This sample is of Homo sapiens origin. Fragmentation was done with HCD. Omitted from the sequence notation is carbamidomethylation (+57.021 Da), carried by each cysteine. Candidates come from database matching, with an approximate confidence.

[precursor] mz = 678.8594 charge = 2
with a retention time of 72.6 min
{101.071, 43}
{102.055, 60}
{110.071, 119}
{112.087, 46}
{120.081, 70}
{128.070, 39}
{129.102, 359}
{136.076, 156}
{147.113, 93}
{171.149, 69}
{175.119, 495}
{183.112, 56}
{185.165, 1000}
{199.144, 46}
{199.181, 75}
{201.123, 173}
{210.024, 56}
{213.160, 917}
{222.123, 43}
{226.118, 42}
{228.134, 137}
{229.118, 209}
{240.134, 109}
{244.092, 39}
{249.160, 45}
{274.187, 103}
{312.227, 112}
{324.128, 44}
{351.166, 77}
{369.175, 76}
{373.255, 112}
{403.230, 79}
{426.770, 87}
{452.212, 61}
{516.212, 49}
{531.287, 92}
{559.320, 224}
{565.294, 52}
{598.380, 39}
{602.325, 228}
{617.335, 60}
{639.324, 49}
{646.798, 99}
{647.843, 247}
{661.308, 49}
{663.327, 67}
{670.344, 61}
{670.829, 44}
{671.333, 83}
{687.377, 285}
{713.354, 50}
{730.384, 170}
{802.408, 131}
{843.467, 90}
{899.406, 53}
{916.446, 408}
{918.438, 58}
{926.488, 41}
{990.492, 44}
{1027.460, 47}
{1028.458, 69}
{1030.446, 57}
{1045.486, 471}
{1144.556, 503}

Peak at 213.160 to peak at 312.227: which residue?
That is a gap of 99.067, so it matches valine (V) (residue mass 99.068).

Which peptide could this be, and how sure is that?
1. LVVENDQGEVVR, probability 0.99

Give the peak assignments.
175.12 -> y1, 274.19 -> y2, 373.26 -> y3, 559.32 -> y5, 687.38 -> y6, 802.41 -> y7, 916.45 -> y8, 1045.49 -> y9, 1144.56 -> y10, 213.16 -> b2, 312.23 -> b3, 670.34 -> b6, 1028.46 -> y9-NH3, 185.17 -> a2, 171.15 -> int VV-CO, 199.14 -> int VV, 201.12 -> int VE-CO, 229.12 -> int VE, 244.09 -> int EN, 101.07 -> immonium Q, 102.06 -> immonium E, 112.09 -> immonium R-NH3

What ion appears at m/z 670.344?
The signal at m/z 670.344 corresponds to b6, namely the first 6 residues (LVVEND), charge 1+.

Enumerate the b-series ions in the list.
b2, b3 and b6.

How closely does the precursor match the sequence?
Since the calculated m/z is 678.8595, the error works out to -0.2 ppm.